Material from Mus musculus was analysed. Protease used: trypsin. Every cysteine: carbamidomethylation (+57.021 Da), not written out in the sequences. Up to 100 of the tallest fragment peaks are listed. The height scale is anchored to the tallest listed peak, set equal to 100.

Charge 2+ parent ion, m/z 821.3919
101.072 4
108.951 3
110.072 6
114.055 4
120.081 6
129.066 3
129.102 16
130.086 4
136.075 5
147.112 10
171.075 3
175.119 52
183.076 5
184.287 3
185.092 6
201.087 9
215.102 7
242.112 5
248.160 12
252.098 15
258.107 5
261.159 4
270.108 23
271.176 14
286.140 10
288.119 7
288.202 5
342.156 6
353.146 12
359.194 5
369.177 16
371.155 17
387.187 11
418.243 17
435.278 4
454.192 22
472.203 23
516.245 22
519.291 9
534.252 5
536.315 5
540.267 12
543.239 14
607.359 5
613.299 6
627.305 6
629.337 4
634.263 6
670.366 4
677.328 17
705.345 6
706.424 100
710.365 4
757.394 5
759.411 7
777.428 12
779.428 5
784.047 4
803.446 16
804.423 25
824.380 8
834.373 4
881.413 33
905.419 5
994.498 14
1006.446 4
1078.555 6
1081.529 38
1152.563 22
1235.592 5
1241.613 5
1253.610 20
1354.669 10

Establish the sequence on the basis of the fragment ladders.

For the precursor at m/z 821.3919 in charge state 2+, the neutral mass is 1640.769 Da.

Reading from the C-terminal end, the y series starts at water plus a proton (19.018):
y1 147.112: +128.094 = K
y2 248.160: +101.048 = T
y4 540.267: +292.107 = a gap that may be E + Y (this step gives no order)
y5 677.328: +137.061 = H
y6 824.380: +147.052 = F
y7 881.413: +57.033 = G
y8 994.498: +113.085 = L/I
y9 1081.529: +87.031 = S
y10 1152.563: +71.034 = A
y11 1253.610: +101.047 = T
y12 1354.669: +101.059 = T
How far from the last y ion to MH+? 287.11 = a gap that may be T + W (this step gives no order)

b fragments, read from the N-terminus, starting with one proton (1.007):
b1 114.055: +113.048 = A with the terminal +42.01
b2 201.087: +87.032 = S
b3 288.119: +87.032 = S

Partial sequence: (ac)-ASSTTASLGFH[gap 292.107]TK. Mass does not tell L from I, so L stands for either.

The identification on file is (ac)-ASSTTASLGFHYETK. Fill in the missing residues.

YE weighs 292.106, for the gap of 292.107.
Peptide mass: 1640.768 Da (calculated).

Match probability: 0.99
Assignments: 110.072 H immonium, 114.055 b1, 120.081 F immonium, 129.102 y1-H2O, 130.086 y1-NH3, 136.075 Y immonium, 147.112 y1, 183.076 b2-H2O, 201.087 b2, 248.160 y2, 270.108 b3-H2O, 288.119 b3, 342.156 int. GFH, 359.194 y3-H2O, 371.155 b4-H2O, 472.203 b5-H2O, 540.267 y4, 543.239 b6-H2O, 627.305 y11 2+, 677.328 y5, 824.380 y6, 881.413 y7, 994.498 y8, 1081.529 y9, 1152.563 y10, 1235.592 y11-H2O, 1253.610 y11, 1354.669 y12